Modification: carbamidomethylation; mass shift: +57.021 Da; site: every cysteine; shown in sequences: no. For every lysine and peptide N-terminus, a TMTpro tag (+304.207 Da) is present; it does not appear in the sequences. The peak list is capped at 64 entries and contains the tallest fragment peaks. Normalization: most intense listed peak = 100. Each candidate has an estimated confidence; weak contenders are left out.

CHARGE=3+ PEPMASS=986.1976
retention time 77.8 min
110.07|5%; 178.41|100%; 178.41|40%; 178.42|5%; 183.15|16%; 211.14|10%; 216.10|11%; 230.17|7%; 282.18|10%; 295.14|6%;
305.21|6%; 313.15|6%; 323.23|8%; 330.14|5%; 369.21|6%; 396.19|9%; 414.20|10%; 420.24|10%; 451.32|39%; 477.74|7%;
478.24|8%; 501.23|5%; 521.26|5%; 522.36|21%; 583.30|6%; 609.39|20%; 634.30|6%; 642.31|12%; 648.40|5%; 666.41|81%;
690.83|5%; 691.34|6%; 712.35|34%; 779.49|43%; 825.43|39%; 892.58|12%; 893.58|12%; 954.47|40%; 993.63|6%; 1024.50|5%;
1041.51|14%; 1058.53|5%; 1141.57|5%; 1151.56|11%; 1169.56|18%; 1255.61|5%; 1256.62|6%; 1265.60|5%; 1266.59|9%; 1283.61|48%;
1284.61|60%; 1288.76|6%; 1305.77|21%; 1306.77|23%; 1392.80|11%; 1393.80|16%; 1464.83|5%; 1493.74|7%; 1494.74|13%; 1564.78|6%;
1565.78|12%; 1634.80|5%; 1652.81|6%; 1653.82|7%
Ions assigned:
- internal PL-CO, 183.15
- internal PL, 211.14
- internal SQ, 216.10
- internal PLA, 282.18
- internal PTN-H2O, 295.14
- tag ion, 305.21
- internal PTN, 313.15
- internal SQN, 330.14
- internal PLAS, 369.21
- internal PTNT, 414.20
- b1, 420.24
- y1, 451.32
- y2, 522.36
- b2, 583.30
- y3, 609.39
- y4-H2O, 648.40
- y4, 666.41
- b3, 712.35
- y5, 779.49
- b4, 825.43
- y6, 892.58
- y6 iso1, 893.58
- b5, 954.47
- y7, 993.63
- b6, 1041.51
- a7, 1141.57
- b7-H2O, 1151.56
- b7, 1169.56
- a8, 1255.61
- a8 iso1, 1256.62
- b8-H2O, 1265.60
- b8-NH3, 1266.59
- b8, 1283.61
- b8 iso1, 1284.61
- y10, 1305.77
- y10 iso1, 1306.77
- y11, 1392.80
- y11 iso1, 1393.80
- b10, 1493.74
- b11, 1564.78
- b12-NH3, 1634.80
Likeliest peptide: DYEIESQNPLASPTNTLLGSAK
Confidence: 99%
PTMs: only the fixed ones
Molecular formula: C117[13C]14H212N28[15N]4O44
Bonds covered: 18 of 21
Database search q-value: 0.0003
Taxon: Homo sapiens
Precursor neutral mass: 2955.571 Da
Residues the ladder does not order: P9-L10, P13-N15

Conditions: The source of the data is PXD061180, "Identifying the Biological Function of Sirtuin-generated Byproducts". The sample was sourced from Homo sapiens. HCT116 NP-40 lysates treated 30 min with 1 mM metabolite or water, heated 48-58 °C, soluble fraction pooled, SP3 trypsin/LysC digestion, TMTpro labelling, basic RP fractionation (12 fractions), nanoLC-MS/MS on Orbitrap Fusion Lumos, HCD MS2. Experimental condition: strain: HCT116; material: cell lysate; extract: soluble fraction after 48-58 °C heat gradient; multiplexed treatments: water control, O-acetyl-ADP-ribose, ADP-ribose, nicotinamide, NAD, AMP (1 mM each). Protease: trypsin. The spectra come from Orbitrap Fusion Lumos, and fragmentation was by HCD.